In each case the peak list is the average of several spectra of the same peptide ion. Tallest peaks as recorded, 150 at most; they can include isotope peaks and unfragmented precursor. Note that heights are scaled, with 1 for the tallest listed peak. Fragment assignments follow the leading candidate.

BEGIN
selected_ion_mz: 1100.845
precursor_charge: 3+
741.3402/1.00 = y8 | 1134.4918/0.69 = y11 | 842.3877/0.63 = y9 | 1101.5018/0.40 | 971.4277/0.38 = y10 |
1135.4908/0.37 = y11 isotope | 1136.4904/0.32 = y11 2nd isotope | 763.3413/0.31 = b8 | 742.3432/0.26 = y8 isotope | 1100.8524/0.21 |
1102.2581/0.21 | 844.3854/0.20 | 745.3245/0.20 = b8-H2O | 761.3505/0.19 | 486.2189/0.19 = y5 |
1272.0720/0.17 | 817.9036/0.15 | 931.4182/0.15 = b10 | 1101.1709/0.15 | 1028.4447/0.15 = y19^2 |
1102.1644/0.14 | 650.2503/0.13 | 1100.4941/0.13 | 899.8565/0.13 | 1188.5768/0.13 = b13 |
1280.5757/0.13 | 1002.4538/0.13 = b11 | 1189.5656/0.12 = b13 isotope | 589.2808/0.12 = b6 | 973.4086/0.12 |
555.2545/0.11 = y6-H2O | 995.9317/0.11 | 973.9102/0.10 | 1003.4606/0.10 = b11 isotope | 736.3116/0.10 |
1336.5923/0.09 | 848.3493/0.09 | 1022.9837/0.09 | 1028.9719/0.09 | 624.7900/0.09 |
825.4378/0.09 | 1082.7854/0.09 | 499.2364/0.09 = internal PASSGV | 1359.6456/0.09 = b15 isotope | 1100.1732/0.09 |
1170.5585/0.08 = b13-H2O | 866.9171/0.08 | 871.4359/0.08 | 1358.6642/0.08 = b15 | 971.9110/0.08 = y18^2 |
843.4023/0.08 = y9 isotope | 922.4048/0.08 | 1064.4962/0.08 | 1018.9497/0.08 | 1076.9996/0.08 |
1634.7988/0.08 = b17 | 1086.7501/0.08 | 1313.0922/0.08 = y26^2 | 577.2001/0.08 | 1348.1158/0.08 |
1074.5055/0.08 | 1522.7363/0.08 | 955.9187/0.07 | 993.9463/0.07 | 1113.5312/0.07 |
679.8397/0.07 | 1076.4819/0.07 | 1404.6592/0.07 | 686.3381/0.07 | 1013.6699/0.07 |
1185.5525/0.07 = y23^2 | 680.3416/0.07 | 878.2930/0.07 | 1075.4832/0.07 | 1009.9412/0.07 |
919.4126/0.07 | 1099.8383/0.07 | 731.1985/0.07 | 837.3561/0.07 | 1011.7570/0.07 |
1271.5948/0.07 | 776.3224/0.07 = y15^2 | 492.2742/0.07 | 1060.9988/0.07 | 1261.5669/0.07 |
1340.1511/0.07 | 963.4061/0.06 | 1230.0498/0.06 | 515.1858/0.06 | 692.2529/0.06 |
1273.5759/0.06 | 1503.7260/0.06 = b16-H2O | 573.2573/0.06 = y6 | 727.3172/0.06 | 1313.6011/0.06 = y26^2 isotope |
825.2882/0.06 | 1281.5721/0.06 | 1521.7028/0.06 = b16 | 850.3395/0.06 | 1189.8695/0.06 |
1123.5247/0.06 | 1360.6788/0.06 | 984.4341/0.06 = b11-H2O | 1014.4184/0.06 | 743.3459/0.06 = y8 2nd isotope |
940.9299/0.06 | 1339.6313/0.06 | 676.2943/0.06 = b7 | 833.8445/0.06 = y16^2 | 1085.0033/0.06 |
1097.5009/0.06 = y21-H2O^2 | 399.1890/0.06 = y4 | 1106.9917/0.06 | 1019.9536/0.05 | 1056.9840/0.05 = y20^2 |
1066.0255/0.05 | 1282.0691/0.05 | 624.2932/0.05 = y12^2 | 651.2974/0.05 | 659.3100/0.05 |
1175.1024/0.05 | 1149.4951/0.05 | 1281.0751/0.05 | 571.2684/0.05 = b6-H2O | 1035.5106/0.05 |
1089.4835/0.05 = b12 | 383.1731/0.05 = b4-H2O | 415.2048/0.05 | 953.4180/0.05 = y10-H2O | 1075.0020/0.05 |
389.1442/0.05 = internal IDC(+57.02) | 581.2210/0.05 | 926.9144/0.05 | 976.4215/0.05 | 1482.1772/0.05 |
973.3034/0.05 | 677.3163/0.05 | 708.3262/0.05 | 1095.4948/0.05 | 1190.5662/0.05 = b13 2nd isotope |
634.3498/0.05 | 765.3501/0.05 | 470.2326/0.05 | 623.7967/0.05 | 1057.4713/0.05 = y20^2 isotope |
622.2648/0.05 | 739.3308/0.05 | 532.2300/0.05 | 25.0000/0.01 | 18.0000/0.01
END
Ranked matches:
- IASETSSSPAASVGLYIDC(+57.02)GSIYETPASSGVSH | 99%
Chemical formula: C140H218N36O54S; Monoisotopic mass: 3299.5140 Da; Backbone bonds with an ion: 20 of 32; Order not fixed by the main ion series: I1-S6, P9-A10, C19-S21, P26-A27, G30-H33

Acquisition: Material from Zea mays was analysed. MS2 fragmentation method: CID.